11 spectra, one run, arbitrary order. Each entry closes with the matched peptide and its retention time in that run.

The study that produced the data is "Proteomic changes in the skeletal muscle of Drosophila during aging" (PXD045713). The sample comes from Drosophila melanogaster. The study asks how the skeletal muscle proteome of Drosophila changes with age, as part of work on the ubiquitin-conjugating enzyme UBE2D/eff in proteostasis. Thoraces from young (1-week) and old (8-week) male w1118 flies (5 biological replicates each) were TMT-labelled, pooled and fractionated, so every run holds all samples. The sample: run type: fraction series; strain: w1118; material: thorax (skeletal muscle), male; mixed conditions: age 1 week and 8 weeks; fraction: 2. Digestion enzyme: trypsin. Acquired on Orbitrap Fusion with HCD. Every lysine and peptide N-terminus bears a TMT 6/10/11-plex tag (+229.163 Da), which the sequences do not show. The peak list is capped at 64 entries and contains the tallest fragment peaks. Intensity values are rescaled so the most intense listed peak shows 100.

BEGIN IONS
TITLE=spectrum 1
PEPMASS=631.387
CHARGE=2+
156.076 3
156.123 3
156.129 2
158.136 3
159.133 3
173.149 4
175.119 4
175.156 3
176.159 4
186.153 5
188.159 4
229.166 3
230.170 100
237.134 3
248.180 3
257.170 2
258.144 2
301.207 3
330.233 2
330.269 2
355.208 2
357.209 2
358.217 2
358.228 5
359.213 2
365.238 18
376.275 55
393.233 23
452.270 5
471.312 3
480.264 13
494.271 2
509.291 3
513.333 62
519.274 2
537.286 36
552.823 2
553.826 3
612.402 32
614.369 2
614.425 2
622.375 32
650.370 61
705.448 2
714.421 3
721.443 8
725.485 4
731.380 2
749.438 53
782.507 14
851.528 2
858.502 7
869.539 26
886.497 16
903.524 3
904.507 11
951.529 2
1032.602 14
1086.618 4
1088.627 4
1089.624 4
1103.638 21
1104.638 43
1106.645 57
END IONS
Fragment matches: {"230.170": "whole tag", "237.134": "internal VH", "258.144": "internal SGI", "365.238": "a1+", "376.275": "y1+", "393.233": "b1+", "452.270": "a2+", "480.264": "b2+", "509.291": "a3+", "513.333": "y2+", "519.274": "b3-H2O+", "537.286": "b3+", "612.402": "y3+", "622.375": "prec-H2O++", "650.370": "b4+", "721.443": "a5+", "725.485": "y4+", "749.438": "b5+", "782.507": "y5+", "851.528": "y6-H2O+", "858.502": "a6+", "869.539": "y6+", "886.497": "b6+"}
Rank 1: YSGIVHK (prob. 99%)
Eluted at 35.7 min

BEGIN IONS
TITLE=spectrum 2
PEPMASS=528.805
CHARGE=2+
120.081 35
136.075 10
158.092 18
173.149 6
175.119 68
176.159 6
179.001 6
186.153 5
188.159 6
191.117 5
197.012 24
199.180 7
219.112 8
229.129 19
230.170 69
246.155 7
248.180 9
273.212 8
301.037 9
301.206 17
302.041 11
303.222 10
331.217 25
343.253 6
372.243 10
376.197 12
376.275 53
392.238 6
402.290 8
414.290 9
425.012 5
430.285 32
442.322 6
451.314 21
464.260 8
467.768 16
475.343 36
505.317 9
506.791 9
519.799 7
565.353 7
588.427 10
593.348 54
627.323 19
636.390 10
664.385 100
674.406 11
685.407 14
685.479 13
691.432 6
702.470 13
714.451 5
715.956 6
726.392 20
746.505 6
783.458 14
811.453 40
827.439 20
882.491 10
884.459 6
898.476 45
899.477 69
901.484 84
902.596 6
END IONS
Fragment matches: {"120.081": "immonium F", "136.075": "immonium Y", "158.092": "y1-NH3+", "175.119": "y1+", "191.117": "internal AF-CO", "219.112": "internal AF", "229.129": "y2-NH3+", "230.170": "whole tag", "246.155": "y2+", "303.222": "a1+", "331.217": "b1+", "376.197": "y3-NH3+", "402.290": "a2+", "430.285": "b2+", "464.260": "y4+", "519.799": "prec-H2O++", "565.353": "a3+", "593.348": "b3+", "627.323": "y5+", "636.390": "a4+", "664.385": "b4+", "726.392": "y6+", "783.458": "a5+", "811.453": "b5+", "882.491": "b6+"}
Rank 1: TVYAFAR (prob. 99%)
Eluted at 47.5 min

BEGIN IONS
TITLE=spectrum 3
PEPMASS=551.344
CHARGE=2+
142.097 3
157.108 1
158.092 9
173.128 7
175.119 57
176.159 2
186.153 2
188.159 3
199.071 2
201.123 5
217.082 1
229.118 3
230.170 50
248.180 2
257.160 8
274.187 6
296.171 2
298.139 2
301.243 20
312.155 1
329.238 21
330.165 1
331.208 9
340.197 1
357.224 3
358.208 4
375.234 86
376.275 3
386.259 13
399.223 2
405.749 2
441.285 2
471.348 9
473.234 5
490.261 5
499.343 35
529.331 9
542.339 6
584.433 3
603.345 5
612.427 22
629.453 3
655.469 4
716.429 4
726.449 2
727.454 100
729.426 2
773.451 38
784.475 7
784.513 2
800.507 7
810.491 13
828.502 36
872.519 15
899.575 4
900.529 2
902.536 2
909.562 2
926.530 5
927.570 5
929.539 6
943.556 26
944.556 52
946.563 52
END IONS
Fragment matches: {"157.108": "y1-H2O+", "158.092": "y1-NH3+", "173.128": "internal TV-CO", "175.119": "y1+", "199.071": "internal DT-H2O", "201.123": "internal TV", "217.082": "internal DT", "229.118": "internal LD", "230.170": "whole tag", "257.160": "y2-NH3+", "274.187": "y2+", "301.243": "a1+", "312.155": "internal LDT-H2O", "329.238": "b1+", "330.165": "internal LDT", "357.224": "y3-H2O+", "358.208": "y3-NH3+", "375.234": "y3+", "386.259": "b2+", "399.223": "internal GLLD", "471.348": "a3+", "473.234": "y4-NH3+", "490.261": "y4+", "499.343": "b3+", "542.339": "prec-H2O++", "584.433": "a4+", "603.345": "y5+", "612.427": "b4+", "716.429": "y6+", "727.454": "b5+", "773.451": "y7+", "800.507": "a6+", "810.491": "b6-H2O+", "828.502": "b6+", "899.575": "a7+", "909.562": "b7-H2O+", "927.570": "b7+"}
Rank 1: VGLLDTVR (prob. 99%)
Eluted at 68.3 min

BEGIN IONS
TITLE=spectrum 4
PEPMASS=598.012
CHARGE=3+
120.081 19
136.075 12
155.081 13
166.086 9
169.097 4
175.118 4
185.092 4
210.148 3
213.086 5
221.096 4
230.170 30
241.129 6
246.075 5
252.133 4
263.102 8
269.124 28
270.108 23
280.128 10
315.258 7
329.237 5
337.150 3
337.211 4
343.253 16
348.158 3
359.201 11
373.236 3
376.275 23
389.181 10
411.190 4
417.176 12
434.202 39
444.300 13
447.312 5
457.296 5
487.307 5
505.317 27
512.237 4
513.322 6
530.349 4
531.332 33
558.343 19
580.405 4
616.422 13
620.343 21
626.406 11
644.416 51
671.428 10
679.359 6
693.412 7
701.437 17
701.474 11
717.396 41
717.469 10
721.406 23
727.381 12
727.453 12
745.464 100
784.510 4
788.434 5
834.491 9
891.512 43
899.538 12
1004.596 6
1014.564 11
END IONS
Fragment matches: {"136.075": "immonium Y", "230.170": "whole tag", "315.258": "a1+", "343.253": "b1+", "359.201": "y4++", "376.275": "y1+", "457.296": "b2+", "487.307": "y2-H2O+", "505.317": "y2+", "530.349": "a3+", "558.343": "b3+", "620.343": "y3+", "693.412": "a4+", "717.396": "y4+", "721.406": "b4+", "788.434": "y5+", "834.491": "b5+", "891.512": "b6+", "1004.596": "b7+"}
Rank 1: LNTYLGLAPDEK (prob. 99%)
Eluted at 92.2 min

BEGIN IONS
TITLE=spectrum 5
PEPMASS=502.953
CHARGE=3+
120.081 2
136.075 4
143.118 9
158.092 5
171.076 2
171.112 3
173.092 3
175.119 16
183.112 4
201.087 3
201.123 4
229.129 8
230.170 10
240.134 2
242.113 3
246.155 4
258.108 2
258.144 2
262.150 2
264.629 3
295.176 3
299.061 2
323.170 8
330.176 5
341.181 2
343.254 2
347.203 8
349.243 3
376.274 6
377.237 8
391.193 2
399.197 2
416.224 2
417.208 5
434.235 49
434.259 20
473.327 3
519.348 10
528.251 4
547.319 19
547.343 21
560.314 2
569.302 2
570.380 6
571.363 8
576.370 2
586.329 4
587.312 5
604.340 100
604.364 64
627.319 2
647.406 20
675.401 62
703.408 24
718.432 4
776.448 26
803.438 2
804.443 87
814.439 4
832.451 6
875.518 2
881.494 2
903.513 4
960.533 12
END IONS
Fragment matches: {"120.081": "immonium F", "143.118": "internal GL-CO", "158.092": "y1-NH3+", "171.112": "internal GL", "173.092": "internal TA", "175.119": "y1+", "183.112": "internal IS-H2O", "201.087": "internal AE", "201.123": "internal IS", "229.129": "y2-NH3+", "230.170": "whole tag", "240.134": "internal GIS-H2O", "246.155": "y2+", "258.108": "internal GAE", "258.144": "internal GIS", "330.176": "y3-NH3+", "347.203": "y3+", "349.243": "a1+", "377.237": "b1+", "416.224": "y4-H2O+", "417.208": "y4-NH3+", "434.235": "y4+", "434.259": "b2+", "519.348": "a3+", "547.319": "y5+", "547.343": "b3+", "576.370": "a4+", "586.329": "y6-H2O+", "587.312": "y6-NH3+", "604.340": "y6+", "604.364": "b4+", "647.406": "a5+", "675.401": "b5+", "703.408": "y7+", "776.448": "a6+", "804.443": "b6+", "814.439": "y8-H2O+", "832.451": "y8+", "875.518": "a7+", "903.513": "b7+", "960.533": "b8+"}
Rank 1: FGLGAEVGISTAR (prob. 99%)
Eluted at 77.3 min

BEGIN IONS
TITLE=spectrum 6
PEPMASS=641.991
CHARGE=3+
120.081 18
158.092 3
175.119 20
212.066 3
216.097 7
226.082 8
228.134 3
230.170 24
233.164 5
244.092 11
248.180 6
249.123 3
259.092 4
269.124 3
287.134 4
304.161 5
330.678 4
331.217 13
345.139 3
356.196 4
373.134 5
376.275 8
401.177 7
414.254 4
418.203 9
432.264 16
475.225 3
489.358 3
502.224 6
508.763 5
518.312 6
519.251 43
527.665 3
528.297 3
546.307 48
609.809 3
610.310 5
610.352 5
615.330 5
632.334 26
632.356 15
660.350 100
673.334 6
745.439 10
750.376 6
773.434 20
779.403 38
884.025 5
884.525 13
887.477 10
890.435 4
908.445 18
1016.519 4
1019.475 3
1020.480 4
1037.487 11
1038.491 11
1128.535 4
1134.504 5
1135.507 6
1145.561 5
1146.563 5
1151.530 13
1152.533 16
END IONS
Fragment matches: {"120.081": "immonium F", "158.092": "y1-NH3+", "175.119": "y1+", "216.097": "internal TN", "226.082": "internal NE-H2O", "228.134": "internal NL", "230.170": "whole tag", "244.092": "internal NE", "259.092": "internal EE", "287.134": "y2-NH3+", "304.161": "y2+", "331.217": "b1+", "345.139": "internal TNE", "373.134": "internal NEE", "401.177": "y3-NH3+", "414.254": "b2-H2O+", "418.203": "y3+", "432.264": "b2+", "502.224": "y4-NH3+", "518.312": "a3+", "519.251": "y4+", "528.297": "b3-H2O+", "546.307": "b3+", "632.334": "y5+", "632.356": "a4+", "660.350": "b4+", "745.439": "a5+", "773.434": "b5+", "779.403": "y6+", "887.477": "b6+", "890.435": "y7-H2O+", "908.445": "y7+", "1016.519": "b7+", "1019.475": "y8-H2O+", "1020.480": "y8-H2O+ M+1", "1037.487": "y8+", "1038.491": "y8+ M+1", "1128.535": "b8-NH3+", "1134.504": "y9-NH3+", "1135.507": "y9-NH3+ M+1", "1145.561": "b8+", "1146.563": "b8+ M+1", "1151.530": "y9+", "1152.533": "y9+ M+1"}
Rank 1: TTNNLNEEFITNER (prob. 99%)
Eluted at 50.9 min

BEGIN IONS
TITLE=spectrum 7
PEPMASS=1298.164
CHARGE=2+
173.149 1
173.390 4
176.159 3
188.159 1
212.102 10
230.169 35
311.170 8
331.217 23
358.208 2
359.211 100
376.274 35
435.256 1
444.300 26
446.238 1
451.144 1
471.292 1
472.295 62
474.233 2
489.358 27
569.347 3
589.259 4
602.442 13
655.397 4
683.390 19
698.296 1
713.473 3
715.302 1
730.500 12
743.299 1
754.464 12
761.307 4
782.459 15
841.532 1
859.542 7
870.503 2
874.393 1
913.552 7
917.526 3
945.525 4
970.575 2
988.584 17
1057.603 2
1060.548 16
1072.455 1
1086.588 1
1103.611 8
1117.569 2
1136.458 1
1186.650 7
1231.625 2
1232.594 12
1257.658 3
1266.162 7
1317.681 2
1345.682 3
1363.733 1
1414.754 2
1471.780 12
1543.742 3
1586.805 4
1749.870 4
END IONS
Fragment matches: {"212.102": "internal PN", "230.169": "whole tag", "311.170": "internal PNV", "331.217": "a1+", "359.211": "b1+", "376.274": "y1+", "444.300": "a2+", "451.144": "internal YDGD", "472.295": "b2+", "474.233": "internal PNVY", "489.358": "y2+", "569.347": "b3+", "589.259": "internal PNVYD", "602.442": "y3+", "655.397": "a4+", "683.390": "b4+", "713.473": "y4-NH3+", "730.500": "y4+", "754.464": "a5+", "782.459": "b5+", "841.532": "y5-H2O+", "859.542": "y5+", "917.526": "a6+", "945.525": "b6+", "970.575": "y6-H2O+", "988.584": "y6+", "1060.548": "b7+", "1086.588": "y7-NH3+", "1103.611": "y7+", "1117.569": "b8+", "1186.650": "y8-CH4SO+", "1232.594": "b9+", "1266.162": "prec-CH4SO++", "1317.681": "a10+", "1345.682": "b10+", "1363.733": "y9+", "1414.754": "y10-CH4SO+", "1471.780": "y11-CH4SO+", "1543.742": "b12-CH4SO+", "1586.805": "y12-CH4SO+", "1749.870": "y13-CH4SO+"}
Rank 1: EIPNVYDGDLM[Oxidation]DEEQILK (prob. 99%)
Eluted at 100.8 min

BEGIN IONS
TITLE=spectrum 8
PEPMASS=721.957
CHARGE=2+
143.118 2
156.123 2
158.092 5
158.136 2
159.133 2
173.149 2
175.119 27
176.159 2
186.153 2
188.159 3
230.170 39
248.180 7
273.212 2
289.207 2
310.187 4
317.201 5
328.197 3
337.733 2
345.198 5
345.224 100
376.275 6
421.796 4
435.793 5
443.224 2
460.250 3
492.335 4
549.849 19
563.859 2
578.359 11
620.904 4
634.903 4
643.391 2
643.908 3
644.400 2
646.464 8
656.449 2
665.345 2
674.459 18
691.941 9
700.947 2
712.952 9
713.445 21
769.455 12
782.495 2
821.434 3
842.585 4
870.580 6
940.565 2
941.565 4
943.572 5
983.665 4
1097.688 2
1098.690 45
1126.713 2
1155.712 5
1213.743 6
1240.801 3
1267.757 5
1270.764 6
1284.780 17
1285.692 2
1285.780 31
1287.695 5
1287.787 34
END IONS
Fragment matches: {"158.092": "y1-NH3+", "175.119": "y1+", "230.170": "whole tag", "289.207": "a1+", "317.201": "b1+", "328.197": "y3-NH3+", "345.224": "y3+", "435.793": "b4++", "443.224": "y4-NH3+", "460.250": "y4+", "492.335": "b5++", "549.849": "b6++", "563.859": "y8++", "578.359": "b7++", "634.903": "b8++", "646.464": "a2+", "656.449": "b2-H2O+", "674.459": "b2+", "712.952": "prec-H2O++", "713.445": "prec-NH3++", "769.455": "y7+", "842.585": "a4+", "870.580": "b4+", "983.665": "b5+", "1098.690": "b6+", "1126.713": "y8+", "1155.712": "b7+"}
Rank 1: SKPVLDGLR (prob. 99%)
Eluted at 48.5 min

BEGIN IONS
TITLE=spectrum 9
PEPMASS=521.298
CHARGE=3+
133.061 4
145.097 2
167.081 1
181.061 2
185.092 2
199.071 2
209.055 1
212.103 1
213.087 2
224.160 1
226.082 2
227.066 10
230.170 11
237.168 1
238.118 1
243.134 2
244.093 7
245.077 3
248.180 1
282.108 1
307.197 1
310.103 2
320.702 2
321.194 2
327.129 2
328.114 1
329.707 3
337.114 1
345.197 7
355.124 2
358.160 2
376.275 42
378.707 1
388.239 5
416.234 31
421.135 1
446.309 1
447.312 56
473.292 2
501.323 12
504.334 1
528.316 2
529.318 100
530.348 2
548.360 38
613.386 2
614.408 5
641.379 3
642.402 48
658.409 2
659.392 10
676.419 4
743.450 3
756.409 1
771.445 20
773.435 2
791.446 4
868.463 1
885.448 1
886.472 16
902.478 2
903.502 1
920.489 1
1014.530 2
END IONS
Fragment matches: {"224.160": "y2++", "227.066": "internal ED-H2O", "230.170": "whole tag", "243.134": "internal IE", "244.093": "internal DQ", "245.077": "internal ED", "329.707": "y4-H2O++", "345.197": "b1+", "358.160": "internal IED", "376.275": "y1+", "388.239": "a2+", "416.234": "b2+", "447.312": "y2+", "501.323": "a3+", "529.318": "b3+", "530.348": "y3-H2O+", "548.360": "y3+", "614.408": "a4+", "642.402": "b4+", "658.409": "y4-H2O+", "659.392": "y4-NH3+", "676.419": "y4+", "743.450": "a5+", "771.445": "b5+", "773.435": "y5-H2O+", "791.446": "y5+", "868.463": "b6-H2O+", "886.472": "b6+", "902.478": "y6-H2O+", "920.489": "y6+", "1014.530": "b7+"}
Rank 1: DALIEDQTAK (prob. 99%)
Eluted at 48.2 min

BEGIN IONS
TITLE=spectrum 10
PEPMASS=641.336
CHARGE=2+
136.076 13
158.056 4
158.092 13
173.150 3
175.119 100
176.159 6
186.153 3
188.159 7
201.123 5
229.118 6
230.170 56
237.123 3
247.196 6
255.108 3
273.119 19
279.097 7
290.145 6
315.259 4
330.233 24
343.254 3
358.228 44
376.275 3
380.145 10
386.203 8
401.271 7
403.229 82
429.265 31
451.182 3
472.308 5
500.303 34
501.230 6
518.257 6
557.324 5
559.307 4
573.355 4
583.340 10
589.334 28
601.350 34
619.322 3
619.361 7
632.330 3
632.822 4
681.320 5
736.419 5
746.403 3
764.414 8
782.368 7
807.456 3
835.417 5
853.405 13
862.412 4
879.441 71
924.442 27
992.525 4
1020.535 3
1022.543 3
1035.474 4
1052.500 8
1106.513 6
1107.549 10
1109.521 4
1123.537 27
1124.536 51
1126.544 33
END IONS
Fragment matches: {"136.076": "immonium Y", "158.092": "y1-NH3+", "175.119": "y1+", "201.123": "internal DL-CO", "229.118": "internal DL", "230.170": "whole tag", "273.119": "y2-NH3+", "279.097": "internal YD", "290.145": "y2+", "330.233": "a1+", "358.228": "b1+", "380.145": "internal TYD", "386.203": "y3-NH3+", "401.271": "a2+", "403.229": "y3+", "429.265": "b2+", "451.182": "internal ATYD", "472.308": "a3+", "500.303": "b3+", "501.230": "y4-NH3+", "518.257": "y4+", "573.355": "a4+", "583.340": "b4-H2O+", "601.350": "b4+", "632.330": "prec-H2O++", "632.822": "prec-NH3++", "681.320": "y5+", "736.419": "a5+", "746.403": "b5-H2O+", "764.414": "b5+", "782.368": "y6+", "853.405": "y7+", "862.412": "b6-NH3+", "879.441": "b6+", "924.442": "y8+", "992.525": "b7+", "1107.549": "b8+"}
Rank 1: QAATYDLDR (prob. 99%)
Eluted at 32.6 min

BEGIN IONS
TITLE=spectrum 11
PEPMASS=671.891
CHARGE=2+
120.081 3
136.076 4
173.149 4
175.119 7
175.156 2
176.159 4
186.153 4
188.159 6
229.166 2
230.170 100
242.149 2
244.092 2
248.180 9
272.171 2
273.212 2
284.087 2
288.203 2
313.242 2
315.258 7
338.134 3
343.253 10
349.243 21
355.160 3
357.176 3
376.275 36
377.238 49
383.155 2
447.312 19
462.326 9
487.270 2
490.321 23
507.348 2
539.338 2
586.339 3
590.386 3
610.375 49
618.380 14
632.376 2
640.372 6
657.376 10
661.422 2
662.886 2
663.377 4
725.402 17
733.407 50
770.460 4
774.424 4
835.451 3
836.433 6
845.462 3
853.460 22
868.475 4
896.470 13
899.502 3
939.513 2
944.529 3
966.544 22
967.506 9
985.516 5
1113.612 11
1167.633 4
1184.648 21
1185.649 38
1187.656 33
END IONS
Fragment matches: {"120.081": "immonium F", "136.076": "immonium Y", "230.170": "whole tag", "242.149": "internal IQ", "244.092": "internal QD", "349.243": "a1+", "357.176": "internal IQD", "376.275": "y1+", "377.238": "b1+", "447.312": "y2+", "462.326": "a2+", "490.321": "b2+", "590.386": "a3+", "610.375": "y3+", "618.380": "b3+", "662.886": "prec-H2O++", "663.377": "prec-NH3++", "725.402": "y4+", "733.407": "b4+", "835.451": "y5-H2O+", "836.433": "y5-NH3+", "853.460": "y5+", "868.475": "a5+", "896.470": "b5+", "939.513": "a6+", "966.544": "y6+", "967.506": "b6+"}
Rank 1: FIQDYAK (prob. 99%)
Eluted at 64.4 min